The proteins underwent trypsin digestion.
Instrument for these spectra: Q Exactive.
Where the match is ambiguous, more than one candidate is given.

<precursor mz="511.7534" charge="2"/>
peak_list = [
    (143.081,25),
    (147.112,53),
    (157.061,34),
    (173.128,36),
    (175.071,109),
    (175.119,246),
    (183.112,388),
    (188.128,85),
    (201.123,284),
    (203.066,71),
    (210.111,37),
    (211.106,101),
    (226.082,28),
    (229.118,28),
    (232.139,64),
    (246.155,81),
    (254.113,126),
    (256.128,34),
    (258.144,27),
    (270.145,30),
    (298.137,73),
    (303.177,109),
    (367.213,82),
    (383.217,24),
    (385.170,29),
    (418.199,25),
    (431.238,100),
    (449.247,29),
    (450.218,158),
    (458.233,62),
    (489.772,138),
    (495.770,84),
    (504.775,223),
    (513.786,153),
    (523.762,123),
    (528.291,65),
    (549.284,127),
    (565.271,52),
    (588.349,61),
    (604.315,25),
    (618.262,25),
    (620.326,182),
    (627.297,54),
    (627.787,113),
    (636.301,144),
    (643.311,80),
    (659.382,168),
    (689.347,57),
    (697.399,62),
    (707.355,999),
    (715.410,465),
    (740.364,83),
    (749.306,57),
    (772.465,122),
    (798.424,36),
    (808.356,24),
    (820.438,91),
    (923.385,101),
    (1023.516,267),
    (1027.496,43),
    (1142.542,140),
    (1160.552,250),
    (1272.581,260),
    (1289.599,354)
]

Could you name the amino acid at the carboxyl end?
Lysine (K).

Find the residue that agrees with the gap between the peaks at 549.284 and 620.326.
A residue mass of 71.037, that of alanine (A), matches the observed gap of 71.042.

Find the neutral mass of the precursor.
In daltons, 1021.492, from (m/z − 1.00728) × 2.

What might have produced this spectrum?
DSISAVSSEK - 0.99

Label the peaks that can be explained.
y1 +K	147.112
y4 +SSE	450.218
y5 +V	549.284
y6 +A	620.326
y7 +S	707.355
y8 +I	820.438
b2 +DS	203.066
y2-18	258.144
y7-18	689.347
b3-18	298.137
b4-18	385.170
a2	175.071

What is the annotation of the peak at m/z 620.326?
Identity of m/z 620.326: y6 - the last 6 residues (AVSSEK), charge 1+.

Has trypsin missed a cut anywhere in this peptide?
The peptide contains none.

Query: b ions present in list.
b2.